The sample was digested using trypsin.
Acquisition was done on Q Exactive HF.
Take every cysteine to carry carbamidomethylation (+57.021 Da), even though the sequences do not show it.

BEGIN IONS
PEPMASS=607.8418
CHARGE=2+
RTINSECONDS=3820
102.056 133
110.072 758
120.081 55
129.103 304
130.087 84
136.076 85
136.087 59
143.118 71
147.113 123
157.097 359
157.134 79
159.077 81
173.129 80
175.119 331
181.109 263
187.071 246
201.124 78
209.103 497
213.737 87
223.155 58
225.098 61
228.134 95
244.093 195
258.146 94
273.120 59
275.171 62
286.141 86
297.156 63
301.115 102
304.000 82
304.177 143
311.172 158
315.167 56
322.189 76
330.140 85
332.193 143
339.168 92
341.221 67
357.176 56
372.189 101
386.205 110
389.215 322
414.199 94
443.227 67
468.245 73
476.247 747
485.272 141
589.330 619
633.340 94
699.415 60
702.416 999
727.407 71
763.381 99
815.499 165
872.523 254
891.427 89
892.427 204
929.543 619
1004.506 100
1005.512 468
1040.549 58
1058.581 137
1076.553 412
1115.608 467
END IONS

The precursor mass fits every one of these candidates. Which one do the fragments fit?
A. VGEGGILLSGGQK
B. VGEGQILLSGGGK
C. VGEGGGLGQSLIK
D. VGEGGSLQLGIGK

Select A (VGEGGILLSGGQK). b and y ion matches: 14 for A, 7 for B, 8 for C and 8 for D.

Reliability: almost certain, 99%
Annotation: 147.113: y1; 275.171: y2; 332.193: y3; 389.215: y4; 476.247: y5; 589.330: y6; 702.416: y7; 815.499: y8; 872.523: y9; 929.543: y10; 1058.581: y11; 1115.608: y12; 157.097: b2; 286.141: b3; 130.087: y1-NH3; 315.167: y3-NH3; 372.189: y4-NH3; 129.103: a2; 258.146: a3; 159.077: int GE-CO; 173.129: int LS-CO; 187.071: int GE; 201.124: int LS; 228.134: int GGI; 244.093: int GEG; 301.115: int GEGG; 330.140: int SGGQ; 341.221: int GGIL; 357.176: int EGGI; 102.056: imm E
Likely interfering peptide: HAIEEMLVDR, charge 2, m/z 606.81; its peaks: 175.119: y1; 209.103: b2; 322.189: b3; 633.340: y5; 891.427: y7; 1004.506: y8